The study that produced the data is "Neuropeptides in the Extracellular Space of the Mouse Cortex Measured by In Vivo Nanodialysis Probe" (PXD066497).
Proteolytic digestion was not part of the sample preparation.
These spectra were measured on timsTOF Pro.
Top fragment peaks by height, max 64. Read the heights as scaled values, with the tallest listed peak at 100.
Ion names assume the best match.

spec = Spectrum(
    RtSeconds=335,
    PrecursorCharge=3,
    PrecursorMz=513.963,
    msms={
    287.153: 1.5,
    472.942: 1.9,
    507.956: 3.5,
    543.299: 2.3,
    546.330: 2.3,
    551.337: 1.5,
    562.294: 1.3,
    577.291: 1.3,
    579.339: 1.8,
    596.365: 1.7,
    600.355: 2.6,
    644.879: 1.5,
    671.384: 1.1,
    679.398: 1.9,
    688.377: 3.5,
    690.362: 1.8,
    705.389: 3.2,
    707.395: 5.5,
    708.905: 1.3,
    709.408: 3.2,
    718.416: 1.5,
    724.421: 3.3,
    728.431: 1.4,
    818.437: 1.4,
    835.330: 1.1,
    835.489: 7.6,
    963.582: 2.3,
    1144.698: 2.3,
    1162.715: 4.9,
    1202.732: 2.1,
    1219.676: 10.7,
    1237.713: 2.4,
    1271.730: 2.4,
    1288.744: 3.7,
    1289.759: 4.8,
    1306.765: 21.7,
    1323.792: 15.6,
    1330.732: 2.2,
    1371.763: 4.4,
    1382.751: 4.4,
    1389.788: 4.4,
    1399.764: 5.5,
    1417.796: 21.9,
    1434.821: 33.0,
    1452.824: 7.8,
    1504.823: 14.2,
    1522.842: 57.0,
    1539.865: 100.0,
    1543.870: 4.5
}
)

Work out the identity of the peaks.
{"y6": 577.291, "y7": 705.389, "b4": 579.339, "b5": 707.395, "b6": 835.489, "b7": 963.582, "b9": 1162.715, "b11": 1306.765, "b12": 1434.821, "y11-NH3": 1219.676, "b2-NH3": 287.153, "b5-NH3": 690.362, "b9-H2O": 1144.698, "b11-H2O": 1288.744, "b11-H2O^2": 644.879, "b12-NH3": 1417.796, "b12-H2O^2": 708.905, "b12-NH3^2": 709.408, "a5": 679.398, "parent-H2O^3": 507.956, "parent": 1539.865}

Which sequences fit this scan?
FRKFQKKKAGSQS, almost certain, 99%

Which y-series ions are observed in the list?
y6 and y7.

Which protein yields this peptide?
Calmodulin regulator protein PCP4 (Pcp4, P63054), residues 50 to 62; the same sequence is also encoded elsewhere (other genes: 1).

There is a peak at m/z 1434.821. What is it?
You are looking at b12 at m/z 1434.821, which corresponds to the first 12 residues (FRKFQKKKAGSQ), charge 1+.

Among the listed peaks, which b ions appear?
b4, b5, b6, b7, b9, b11 and b12.